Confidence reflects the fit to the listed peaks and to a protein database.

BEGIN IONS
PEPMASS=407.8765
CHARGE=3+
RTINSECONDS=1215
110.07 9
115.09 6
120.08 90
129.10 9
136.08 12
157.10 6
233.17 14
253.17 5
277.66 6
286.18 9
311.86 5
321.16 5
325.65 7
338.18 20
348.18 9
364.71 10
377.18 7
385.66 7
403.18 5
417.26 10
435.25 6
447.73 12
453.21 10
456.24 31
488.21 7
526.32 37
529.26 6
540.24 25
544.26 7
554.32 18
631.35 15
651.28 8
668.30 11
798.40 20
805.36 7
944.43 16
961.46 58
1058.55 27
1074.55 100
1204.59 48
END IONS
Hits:
1. FIRHQSDRY (confidence 99%)
PTMs: none
Monoisotopic mass: 1220.6051 Da
Share of listed intensity explained: 66%
Bond coverage: 7 of 8
Species: Homo sapiens
Residues the ladder does not order: R8-Y9
Interpreted peaks:
mz,ion
110.07,immonium H
120.08,immonium F
136.08,immonium Y
233.17,a2
277.66,b4++
321.16,y2-NH3
325.65,y5-H2O++
338.18,y2
403.18,y6++
417.26,b3
453.21,y3
526.32,a4
529.26,y8-NH3++
540.24,y4
554.32,b4
651.28,y5-NH3
668.30,y5
805.36,y6
944.43,y7-NH3
961.46,y7
1074.55,y8

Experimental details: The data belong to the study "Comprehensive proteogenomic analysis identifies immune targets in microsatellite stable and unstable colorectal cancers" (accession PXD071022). Sample species: Homo sapiens. HLA class I immunopeptidomics of primary colorectal tumours was combined with matched RNA-seq. The aim was to find tumour-associated and aberrantly expressed tumour-specific antigens, and to test whether microsatellite-stable tumours are antigen poor compared with microsatellite-unstable ones. Each tumour gave one immunoprecipitation, injected twice. Experimental condition: material: primary tumor tissue (colon); clinical group: colorectal adenocarcinoma; extract: HLA class I peptides (W6/32 immunoprecipitation). Which protease was used? None; the peptides were measured undigested. Instrument | Orbitrap Ascend.